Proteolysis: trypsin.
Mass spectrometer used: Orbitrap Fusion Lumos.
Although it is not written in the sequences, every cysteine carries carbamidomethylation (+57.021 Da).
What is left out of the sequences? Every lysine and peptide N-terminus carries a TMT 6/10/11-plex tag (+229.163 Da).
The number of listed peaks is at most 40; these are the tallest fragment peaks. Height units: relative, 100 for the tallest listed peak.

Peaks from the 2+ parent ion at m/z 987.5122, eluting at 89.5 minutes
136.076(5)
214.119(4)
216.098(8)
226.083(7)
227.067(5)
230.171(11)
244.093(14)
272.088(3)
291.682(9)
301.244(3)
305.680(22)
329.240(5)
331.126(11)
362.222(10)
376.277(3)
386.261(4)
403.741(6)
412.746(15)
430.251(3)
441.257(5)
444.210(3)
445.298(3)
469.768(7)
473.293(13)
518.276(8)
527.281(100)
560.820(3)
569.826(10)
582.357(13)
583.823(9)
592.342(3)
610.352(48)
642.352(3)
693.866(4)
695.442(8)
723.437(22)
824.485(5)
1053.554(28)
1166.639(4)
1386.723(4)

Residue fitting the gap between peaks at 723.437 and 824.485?
The gap comes to 101.048. The residue that fits is threonine (T), residue mass 101.048.

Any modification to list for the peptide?
No.

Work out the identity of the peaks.
527.281 = b9++, 610.352 = b4+, 1053.554 = b9+, 723.437 = b5+, 244.093 = y2-H2O+, 582.357 = a4+, 473.293 = b3+, 230.171 = intact tag, 331.126 = int(TGGD), 583.823 = b10++, 518.276 = b9-H2O++, 216.098 = int(TGG), 695.442 = a5+, 469.768 = b8++, 824.485 = b6+, 136.076 = Imm-Y, 329.240 = b1+, 214.119 = int(VN), 693.866 = b12++, 1166.639 = b10+, 386.261 = b2+, 1386.723 = b12+, 592.342 = b4-H2O+, 301.244 = a1+, 445.298 = a3+

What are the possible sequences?
VGSHITGGDIYGIVNEN
Confidence in the match: 0.99

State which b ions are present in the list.
b1, b2, b3, b4, b5, b6, b8, b9, b10 and b12.

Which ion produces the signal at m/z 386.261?
The annotation at m/z 386.261 is b2+, which stands for the first 2 residues (VG), charge 1+.

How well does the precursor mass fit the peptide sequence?
The calculated m/z comes out at 987.5101, for an error of +2.1 ppm.

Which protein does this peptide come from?
V-type proton ATPase catalytic subunit A (Atp6v1a, P50516), residues 143 to 159.